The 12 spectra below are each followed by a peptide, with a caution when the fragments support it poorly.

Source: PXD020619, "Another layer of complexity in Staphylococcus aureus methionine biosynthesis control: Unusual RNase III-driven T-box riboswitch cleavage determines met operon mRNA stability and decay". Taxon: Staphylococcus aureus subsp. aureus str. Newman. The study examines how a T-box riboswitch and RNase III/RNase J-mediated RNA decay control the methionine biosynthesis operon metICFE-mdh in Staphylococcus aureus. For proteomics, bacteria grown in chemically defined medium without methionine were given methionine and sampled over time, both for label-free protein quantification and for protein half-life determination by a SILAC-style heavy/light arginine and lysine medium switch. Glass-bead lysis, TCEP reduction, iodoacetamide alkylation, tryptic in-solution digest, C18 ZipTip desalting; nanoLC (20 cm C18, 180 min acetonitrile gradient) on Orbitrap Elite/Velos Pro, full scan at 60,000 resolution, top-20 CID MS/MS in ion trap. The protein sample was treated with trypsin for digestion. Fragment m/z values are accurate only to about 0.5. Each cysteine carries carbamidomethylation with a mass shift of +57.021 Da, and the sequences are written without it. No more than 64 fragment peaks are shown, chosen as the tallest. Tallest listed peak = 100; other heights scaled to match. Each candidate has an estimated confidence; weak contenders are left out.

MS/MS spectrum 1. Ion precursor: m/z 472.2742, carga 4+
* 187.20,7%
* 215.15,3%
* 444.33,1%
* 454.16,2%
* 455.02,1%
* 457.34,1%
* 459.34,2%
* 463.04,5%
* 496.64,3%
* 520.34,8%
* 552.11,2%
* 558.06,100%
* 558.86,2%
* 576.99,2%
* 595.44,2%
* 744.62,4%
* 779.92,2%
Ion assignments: a2 (187.20) | b2 (215.15) | y12³⁺ (496.64) | y13³⁺ (520.34) | y14³⁺ (558.06) | y12²⁺ (744.62)
Best match: TIIALQHLLLNYNHSK(+8.01)
Posterior probability: 90%
Alternatives: none close

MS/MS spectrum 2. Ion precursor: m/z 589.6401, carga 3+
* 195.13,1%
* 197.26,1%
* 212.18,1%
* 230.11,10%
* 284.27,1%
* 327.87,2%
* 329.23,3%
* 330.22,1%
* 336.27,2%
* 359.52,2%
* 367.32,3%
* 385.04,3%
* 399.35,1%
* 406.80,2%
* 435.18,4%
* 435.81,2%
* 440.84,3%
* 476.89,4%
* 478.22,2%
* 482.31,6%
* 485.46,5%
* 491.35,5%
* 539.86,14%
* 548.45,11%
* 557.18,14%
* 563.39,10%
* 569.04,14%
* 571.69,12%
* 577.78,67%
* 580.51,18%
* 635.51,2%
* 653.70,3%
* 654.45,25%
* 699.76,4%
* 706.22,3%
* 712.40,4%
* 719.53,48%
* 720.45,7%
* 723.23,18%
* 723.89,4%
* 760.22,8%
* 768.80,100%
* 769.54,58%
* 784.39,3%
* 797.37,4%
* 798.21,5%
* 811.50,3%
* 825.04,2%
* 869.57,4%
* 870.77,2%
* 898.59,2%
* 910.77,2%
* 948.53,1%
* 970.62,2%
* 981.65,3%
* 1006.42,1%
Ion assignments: y6²⁺ (327.87) | b4 (478.22) | b10-H2O²⁺ (548.45) | y5 or b10²⁺ (557.18) | y6 (654.45) | b13²⁺ (706.22) | y7 (768.80) | a7 (769.54) | b7 (797.37) | y8 (869.57) | y8 M+1 (870.77) | b8 (898.59) | y9 (970.62)
Best match: NK(+8.01)QVDGFTTNPSLMAK(+8.01)
Posterior probability: 70%
Alternatives: something else, probability 30%

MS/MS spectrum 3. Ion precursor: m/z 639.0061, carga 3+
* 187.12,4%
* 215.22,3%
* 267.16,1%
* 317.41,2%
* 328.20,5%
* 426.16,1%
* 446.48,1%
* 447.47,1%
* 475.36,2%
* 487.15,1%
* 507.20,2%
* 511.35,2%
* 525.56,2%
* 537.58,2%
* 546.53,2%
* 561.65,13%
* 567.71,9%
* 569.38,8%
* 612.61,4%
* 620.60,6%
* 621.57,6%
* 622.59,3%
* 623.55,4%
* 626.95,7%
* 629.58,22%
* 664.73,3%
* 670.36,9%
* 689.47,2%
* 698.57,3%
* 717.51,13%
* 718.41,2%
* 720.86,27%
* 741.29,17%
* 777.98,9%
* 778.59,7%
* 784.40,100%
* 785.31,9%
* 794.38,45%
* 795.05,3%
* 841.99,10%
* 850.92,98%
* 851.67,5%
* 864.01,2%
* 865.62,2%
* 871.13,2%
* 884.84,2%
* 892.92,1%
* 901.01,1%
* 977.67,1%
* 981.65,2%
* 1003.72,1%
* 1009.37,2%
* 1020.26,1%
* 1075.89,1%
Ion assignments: a2 (187.12) | b2 (215.22) | b3 (328.20) | y15-H2O³⁺ (561.65) | y15³⁺ (567.71) | y10²⁺ (569.38) | y11²⁺ (626.95) | y12²⁺ (670.36) | y13²⁺ (720.86) | b14-H2O²⁺ (741.29) | b7 (778.59) | y14²⁺ (794.38) | y15-H2O²⁺ (841.99) | y15²⁺ (850.92)
Best match: TILFTSDSR(+10.01)PNLSGNFK(+8.01)
Posterior probability: 99%
Alternatives: none close

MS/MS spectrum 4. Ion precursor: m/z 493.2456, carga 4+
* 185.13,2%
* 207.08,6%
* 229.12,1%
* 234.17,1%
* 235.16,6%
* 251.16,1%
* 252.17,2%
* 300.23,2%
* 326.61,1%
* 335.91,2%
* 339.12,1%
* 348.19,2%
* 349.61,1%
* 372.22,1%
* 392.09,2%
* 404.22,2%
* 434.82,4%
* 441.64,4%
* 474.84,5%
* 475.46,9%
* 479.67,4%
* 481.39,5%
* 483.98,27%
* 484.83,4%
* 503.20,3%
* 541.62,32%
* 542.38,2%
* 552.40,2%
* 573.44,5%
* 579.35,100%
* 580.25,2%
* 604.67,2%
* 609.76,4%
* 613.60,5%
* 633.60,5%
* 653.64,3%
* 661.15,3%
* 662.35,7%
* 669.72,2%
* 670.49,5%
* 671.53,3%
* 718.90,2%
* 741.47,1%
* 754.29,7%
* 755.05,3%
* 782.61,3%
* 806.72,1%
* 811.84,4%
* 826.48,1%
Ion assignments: a2 (207.08) | b2 (235.16) | y4-H2O (475.46) | y14³⁺ (541.62) | y15³⁺ (579.35) | y11²⁺ (662.35) | y13²⁺ (754.29) | y14²⁺ (811.84)
Best match: AYIDAINNDK(+8.01)TSYSHNK(+8.01)
Posterior probability: 99%
Alternatives: none close

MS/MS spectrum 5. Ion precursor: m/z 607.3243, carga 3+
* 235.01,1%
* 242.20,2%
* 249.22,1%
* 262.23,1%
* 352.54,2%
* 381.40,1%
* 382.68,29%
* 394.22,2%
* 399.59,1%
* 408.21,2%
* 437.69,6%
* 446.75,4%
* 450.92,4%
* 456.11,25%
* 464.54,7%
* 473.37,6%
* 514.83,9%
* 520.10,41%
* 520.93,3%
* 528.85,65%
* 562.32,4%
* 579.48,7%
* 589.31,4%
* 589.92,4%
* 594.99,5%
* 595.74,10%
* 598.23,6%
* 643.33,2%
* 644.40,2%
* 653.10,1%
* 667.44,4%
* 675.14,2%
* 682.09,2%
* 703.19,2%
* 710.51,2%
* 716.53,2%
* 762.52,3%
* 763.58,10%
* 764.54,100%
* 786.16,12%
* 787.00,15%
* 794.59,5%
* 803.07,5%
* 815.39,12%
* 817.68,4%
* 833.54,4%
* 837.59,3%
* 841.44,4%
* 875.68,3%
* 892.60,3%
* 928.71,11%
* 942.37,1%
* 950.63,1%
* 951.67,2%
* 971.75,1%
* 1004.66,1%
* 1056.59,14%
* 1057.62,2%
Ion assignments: no assignments
Best match: unidentified

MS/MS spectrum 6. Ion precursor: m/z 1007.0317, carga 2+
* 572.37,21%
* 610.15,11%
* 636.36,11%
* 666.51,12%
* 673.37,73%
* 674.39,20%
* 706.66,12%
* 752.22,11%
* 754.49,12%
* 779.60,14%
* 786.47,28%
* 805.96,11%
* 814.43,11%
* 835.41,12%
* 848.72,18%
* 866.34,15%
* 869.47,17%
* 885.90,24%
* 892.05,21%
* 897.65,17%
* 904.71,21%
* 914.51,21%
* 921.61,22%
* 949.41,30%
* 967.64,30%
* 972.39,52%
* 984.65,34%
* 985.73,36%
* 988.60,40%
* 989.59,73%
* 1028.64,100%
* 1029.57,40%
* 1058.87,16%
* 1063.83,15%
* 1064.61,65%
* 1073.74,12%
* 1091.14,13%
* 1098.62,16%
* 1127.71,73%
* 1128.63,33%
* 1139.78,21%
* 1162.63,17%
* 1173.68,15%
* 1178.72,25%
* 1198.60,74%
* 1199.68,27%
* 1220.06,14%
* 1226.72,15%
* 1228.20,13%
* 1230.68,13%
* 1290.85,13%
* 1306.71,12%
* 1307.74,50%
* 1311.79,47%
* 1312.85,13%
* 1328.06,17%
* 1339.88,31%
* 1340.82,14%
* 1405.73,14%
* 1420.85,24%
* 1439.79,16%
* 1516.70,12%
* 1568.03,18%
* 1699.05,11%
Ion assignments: b7 (835.41) | a8 (921.61) | b8 (949.41) | y9 (967.64) | b9-H2O (1028.64) | b9-H2O M+1 (1029.57) | y10 (1064.61) | y11 (1178.72) | y12 (1307.74) | y13 (1420.85)
Best match: YSQTLIENPGGLMIINNK(+8.01)
Posterior probability: 70%
Alternatives: something else, probability 30%

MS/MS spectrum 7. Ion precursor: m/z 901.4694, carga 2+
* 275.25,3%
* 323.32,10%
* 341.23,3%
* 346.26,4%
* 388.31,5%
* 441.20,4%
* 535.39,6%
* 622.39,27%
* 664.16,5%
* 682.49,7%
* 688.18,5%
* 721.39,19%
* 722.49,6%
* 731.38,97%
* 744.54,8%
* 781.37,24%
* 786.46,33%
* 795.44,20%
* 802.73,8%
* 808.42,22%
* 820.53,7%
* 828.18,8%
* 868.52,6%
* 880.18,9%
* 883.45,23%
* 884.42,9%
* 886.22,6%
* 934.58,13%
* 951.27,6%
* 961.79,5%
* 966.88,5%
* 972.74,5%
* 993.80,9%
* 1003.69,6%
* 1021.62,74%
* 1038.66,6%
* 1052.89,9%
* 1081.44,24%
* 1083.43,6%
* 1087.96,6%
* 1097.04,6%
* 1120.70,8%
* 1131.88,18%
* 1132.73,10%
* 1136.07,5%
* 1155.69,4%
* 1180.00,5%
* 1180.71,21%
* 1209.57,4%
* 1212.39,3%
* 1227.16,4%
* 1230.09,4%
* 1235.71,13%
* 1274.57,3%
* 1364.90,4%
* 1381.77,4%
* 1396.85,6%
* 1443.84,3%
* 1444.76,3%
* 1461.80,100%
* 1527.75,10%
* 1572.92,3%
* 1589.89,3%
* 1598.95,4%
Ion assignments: y3 (275.25) | b3-H2O (323.32) | b3 (341.23) | y4 (388.31) | y5 (535.39) | y6 (622.39) | b6 (682.49) | y7 (721.39) | y7 M+1 (722.49) | y14²⁺ (731.38) | b7 (781.37) | y15-H2O²⁺ (786.46) | y15²⁺ (795.44) | y8 (820.53) | b8 (868.52) | y9 (934.58) | y10-H2O (1003.69) | y10 (1021.62) | b10 (1081.44) | y11 (1120.70) | b11 (1180.71) | y12 (1235.71) | b13-H2O (1396.85) | y14-H2O (1443.84) | y14-NH3 (1444.76) | y14 (1461.80) | b14 (1527.75) | y15-NH3 (1572.92) | y15 (1589.89) | b15 (1598.95)
Best match: (+26.02)-VSQPEDVSNVVSFLAGK
Posterior probability: 85%
Alternatives: something else, probability 15%

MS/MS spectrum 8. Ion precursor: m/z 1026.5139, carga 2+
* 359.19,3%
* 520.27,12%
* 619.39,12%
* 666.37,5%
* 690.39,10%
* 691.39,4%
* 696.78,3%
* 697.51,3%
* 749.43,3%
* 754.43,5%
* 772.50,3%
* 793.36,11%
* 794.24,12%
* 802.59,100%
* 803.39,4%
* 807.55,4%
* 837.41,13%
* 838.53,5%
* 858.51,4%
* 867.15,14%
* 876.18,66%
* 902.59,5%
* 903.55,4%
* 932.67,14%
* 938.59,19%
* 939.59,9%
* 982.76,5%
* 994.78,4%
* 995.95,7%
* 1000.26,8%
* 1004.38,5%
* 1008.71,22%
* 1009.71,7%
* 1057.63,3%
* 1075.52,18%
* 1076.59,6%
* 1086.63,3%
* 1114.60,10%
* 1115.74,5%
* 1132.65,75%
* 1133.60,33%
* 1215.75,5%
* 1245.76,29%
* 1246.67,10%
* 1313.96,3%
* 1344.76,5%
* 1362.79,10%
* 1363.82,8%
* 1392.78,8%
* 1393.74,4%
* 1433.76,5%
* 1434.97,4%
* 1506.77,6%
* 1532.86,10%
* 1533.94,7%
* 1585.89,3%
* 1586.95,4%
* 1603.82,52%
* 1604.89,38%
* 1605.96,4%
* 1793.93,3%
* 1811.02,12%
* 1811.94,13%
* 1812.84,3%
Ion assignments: y4 (520.27) | y5 (619.39) | y6 (690.39) | y6 M+1 (691.39) | y14-H2O²⁺ (793.36) | y14²⁺ (802.59) | b7 (807.55) | y7 (837.41) | y7 M+1 (838.53) | y15-H2O²⁺ (867.15) | y15²⁺ (876.18) | b8-H2O (902.59) | y16²⁺ (932.67) | y8 (938.59) | y8 M+1 (939.59) | y9-H2O (1057.63) | y9 (1075.52) | y9 M+1 (1076.59) | a10 (1086.63) | b10 (1114.60) | b10 M+1 (1115.74) | y10 (1132.65) | y10 M+1 (1133.60) | b11 (1215.75) | y11 (1245.76) | y11 M+1 (1246.67) | b12-H2O (1344.76) | b12 (1362.79) | b12 M+1 (1363.82) | y12 (1392.78) | y12 M+1 (1393.74) | b13 (1433.76) | y13 (1506.77) | b14 (1532.86) | b14 M+1 (1533.94) | y14-H2O (1585.89) | y14-NH3 (1586.95) | y14 (1603.82) | y14 M+1 (1604.89) | b16-NH3 (1793.93) | b16 (1811.02) | b16 M+1 (1811.94)
Best match: STIFPNFIGHTFAVYDGR(+10.01)
Posterior probability: 99%
Alternatives: none close

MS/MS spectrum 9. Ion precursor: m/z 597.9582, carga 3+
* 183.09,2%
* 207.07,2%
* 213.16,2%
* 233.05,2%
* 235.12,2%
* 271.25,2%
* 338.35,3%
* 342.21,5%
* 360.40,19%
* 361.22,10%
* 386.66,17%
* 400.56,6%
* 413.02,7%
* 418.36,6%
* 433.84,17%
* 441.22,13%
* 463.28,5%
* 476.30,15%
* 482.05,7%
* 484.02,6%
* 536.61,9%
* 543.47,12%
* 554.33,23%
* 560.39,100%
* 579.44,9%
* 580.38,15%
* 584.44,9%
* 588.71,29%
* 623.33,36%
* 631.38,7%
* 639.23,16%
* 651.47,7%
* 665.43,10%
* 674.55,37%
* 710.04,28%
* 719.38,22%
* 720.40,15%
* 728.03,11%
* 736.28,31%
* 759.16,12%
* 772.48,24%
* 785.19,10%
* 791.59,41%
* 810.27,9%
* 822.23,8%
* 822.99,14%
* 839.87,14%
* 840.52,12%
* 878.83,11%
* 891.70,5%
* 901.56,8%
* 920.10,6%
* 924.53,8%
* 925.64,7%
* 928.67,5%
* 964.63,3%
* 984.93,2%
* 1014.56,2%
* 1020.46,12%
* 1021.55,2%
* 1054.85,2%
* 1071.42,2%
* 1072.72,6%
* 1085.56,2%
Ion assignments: y5²⁺ (338.35) | y6²⁺ (386.66) | y9²⁺ (543.47) | y14³⁺ (560.39) | y11-H2O²⁺ (665.43) | y11²⁺ (674.55) | y12²⁺ (710.04) | b13²⁺ (759.16) | y6 (772.48) | y13²⁺ (791.59) | b14²⁺ (822.99) | y14²⁺ (839.87) | b8 (891.70) | y7 (901.56) | y8 (1014.56) | b9 (1020.46) | b9 M+1 (1021.55) | y9 (1085.56)
Best match: LPYAFDALEPHFDKE
Posterior probability: 99%
Alternatives: none close

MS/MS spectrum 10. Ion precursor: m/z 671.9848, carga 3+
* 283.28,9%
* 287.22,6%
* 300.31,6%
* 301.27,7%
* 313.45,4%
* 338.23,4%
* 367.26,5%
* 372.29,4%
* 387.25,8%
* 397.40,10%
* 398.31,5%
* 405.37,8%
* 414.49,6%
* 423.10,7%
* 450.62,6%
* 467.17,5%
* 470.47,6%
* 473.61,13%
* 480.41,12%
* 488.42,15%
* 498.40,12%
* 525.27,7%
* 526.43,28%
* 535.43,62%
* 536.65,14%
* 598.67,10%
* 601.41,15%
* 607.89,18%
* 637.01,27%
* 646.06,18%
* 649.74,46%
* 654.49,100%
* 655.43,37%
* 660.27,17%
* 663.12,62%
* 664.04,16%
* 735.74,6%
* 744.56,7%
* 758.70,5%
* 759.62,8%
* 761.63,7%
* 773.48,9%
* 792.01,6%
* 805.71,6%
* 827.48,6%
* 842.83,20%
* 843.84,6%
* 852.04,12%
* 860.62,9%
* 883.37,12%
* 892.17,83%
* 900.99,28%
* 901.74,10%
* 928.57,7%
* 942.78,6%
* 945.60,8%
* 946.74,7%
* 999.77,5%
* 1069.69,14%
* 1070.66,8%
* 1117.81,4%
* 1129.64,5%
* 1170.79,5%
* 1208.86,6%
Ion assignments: b7²⁺ (387.25) | b9²⁺ (473.61) | y10-H2O²⁺ (526.43) | y10²⁺ (535.43) | y7 (744.56) | b7 (773.48) | y17-H2O²⁺ (892.17) | y17²⁺ (900.99) | b9 (945.60) | y10 (1069.69) | y10 M+1 (1070.66)
Best match: NVVTMNNATPNNASQESSK(+8.01)
Posterior probability: 60%
Alternatives: something else, probability 40%

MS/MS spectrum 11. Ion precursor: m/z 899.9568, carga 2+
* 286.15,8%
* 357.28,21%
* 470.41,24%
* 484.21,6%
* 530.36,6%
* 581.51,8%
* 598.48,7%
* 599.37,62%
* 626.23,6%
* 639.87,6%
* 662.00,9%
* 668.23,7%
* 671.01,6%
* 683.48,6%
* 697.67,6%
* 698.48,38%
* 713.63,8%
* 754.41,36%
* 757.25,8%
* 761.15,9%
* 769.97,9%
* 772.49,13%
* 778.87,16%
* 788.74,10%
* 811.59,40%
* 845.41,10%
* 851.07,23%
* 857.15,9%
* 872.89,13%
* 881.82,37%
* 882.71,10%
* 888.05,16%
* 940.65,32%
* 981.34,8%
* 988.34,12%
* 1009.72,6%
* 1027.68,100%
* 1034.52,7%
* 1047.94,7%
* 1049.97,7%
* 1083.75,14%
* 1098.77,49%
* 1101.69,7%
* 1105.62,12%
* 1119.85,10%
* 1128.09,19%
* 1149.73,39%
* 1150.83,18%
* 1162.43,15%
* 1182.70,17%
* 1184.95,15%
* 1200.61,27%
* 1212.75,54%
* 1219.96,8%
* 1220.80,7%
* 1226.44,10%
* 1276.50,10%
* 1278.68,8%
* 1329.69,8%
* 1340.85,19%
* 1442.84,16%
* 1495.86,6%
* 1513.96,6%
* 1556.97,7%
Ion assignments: y2 (286.15) | y3 (357.28) | y4 (470.41) | y5-H2O (581.51) | y5 (599.37) | y12-H2O²⁺ (662.00) | y12²⁺ (671.01) | b6-H2O (683.48) | y6 (698.48) | b7-H2O (754.41) | y14-H2O²⁺ (769.97) | b7 (772.49) | y14²⁺ (778.87) | y7 (811.59) | y8 (940.65) | y9-H2O (1009.72) | y9 (1027.68) | y10 (1098.77) | b10 (1101.69) | b11-H2O (1182.70) | b11 (1200.61) | y11 (1212.75) | b12 (1329.69) | y12 (1340.85) | b13 (1442.84) | b14-H2O (1495.86) | b14 (1513.96) | y14 (1556.97)
Best match: EISEQNASELVELATR(+10.01)
Posterior probability: 99%
Alternatives: none close

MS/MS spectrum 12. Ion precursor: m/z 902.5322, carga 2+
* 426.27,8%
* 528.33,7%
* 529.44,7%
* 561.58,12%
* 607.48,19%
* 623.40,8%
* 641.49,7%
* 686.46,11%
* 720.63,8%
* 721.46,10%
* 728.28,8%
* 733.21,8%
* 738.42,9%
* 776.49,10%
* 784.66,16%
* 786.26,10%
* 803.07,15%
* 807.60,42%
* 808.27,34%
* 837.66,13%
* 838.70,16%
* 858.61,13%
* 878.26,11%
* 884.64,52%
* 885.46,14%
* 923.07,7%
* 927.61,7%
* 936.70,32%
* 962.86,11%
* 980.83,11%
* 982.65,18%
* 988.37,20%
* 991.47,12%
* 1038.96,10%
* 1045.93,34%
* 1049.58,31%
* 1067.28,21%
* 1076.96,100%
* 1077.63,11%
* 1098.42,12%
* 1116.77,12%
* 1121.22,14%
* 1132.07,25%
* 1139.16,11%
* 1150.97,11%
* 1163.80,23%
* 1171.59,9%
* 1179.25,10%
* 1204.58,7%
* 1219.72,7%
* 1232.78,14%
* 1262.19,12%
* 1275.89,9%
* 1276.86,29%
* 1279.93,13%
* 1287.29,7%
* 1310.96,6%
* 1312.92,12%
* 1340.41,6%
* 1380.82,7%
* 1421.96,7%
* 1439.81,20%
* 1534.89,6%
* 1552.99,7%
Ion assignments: b5 (528.33) | y5 (607.48) | b6-H2O (623.40) | b6 (641.49) | y6 (720.63) | b7-NH3 (738.42) | y7 (807.60) | y8 (936.70) | y9 (1049.58) | y10 (1163.80) | y11 (1276.86) | b12 (1310.96) | b13-H2O (1421.96) | b13 (1439.81) | b14-H2O (1534.89) | b14 (1552.99)
Best match: LATEIINLESILELPK(+8.01)
Posterior probability: 99%
Alternatives: none close